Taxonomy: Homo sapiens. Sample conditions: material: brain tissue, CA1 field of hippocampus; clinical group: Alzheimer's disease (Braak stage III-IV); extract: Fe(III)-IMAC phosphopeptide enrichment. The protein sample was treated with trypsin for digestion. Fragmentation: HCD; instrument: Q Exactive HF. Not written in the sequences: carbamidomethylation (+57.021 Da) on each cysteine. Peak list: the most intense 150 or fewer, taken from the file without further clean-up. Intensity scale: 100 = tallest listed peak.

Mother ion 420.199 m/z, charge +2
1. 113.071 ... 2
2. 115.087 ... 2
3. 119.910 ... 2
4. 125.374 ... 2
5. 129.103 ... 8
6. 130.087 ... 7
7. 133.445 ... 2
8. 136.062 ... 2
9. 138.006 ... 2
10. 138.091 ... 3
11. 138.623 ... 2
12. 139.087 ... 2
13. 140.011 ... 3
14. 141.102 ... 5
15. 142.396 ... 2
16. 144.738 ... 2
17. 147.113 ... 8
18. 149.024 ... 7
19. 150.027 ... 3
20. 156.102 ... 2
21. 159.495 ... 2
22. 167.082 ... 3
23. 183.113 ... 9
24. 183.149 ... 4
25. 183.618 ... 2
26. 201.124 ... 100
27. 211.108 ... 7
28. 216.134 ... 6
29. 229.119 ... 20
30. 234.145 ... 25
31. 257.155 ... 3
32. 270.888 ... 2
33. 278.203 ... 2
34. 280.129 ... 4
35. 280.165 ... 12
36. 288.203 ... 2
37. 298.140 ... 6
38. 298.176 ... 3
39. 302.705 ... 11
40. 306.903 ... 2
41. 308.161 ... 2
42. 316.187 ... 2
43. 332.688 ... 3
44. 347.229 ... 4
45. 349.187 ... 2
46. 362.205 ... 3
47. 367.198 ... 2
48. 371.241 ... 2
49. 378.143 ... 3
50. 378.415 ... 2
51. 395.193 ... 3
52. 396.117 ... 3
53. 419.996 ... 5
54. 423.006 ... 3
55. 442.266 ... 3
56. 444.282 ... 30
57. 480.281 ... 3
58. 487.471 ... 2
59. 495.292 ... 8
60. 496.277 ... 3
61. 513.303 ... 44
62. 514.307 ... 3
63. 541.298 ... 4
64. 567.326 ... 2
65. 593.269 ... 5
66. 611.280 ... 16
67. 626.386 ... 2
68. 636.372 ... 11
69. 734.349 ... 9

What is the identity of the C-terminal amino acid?
Residue: lysine (K).

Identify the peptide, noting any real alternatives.
DLS(ph)PISK 99%

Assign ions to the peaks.
- 129.103: y_1-18
- 130.087: y_1-17
- 147.113: y_1
- 201.124: a_2
- 211.108: b_2-18
- 216.134: y_2-18
- 229.119: b_2
- 234.145: y_2
- 257.155: y_5-98(2+)
- 280.165: internal PIS-18
- 298.140: b_3-98
- 298.176: internal PIS
- 347.229: y_3
- 378.143: internal LS(ph)P
- 395.193: b_4-98
- 396.117: b_3
- 444.282: y_4
- 513.303: y_5-98
- 514.307: y_5-98+i
- 593.269: y_5-18
- 611.280: y_5
- 626.386: y_6-98

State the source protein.
Voltage-dependent calcium channel gamma-3 subunit (CACNG3, O60359), residues 246 to 252.

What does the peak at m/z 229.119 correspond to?
The identity of the m/z 229.119 peak is b_2: the first 2 residues (DL), charge 1+.

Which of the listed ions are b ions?
b2 and b3.

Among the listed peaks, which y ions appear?
y1, y2, y3, y4 and y5.